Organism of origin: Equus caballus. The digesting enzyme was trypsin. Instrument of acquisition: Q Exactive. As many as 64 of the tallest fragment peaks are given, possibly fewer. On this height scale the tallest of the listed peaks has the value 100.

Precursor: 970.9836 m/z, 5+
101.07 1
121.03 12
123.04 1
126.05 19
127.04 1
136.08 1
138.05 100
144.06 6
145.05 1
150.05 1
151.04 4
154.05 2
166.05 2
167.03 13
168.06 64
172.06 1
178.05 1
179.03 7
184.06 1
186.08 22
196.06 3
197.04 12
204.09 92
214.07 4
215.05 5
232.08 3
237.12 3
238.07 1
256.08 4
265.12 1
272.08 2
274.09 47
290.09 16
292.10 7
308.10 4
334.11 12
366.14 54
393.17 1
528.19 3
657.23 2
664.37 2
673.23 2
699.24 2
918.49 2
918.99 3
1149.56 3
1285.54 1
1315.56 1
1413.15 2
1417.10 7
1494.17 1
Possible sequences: no reliable match
Neutral mass: 4849.882 Da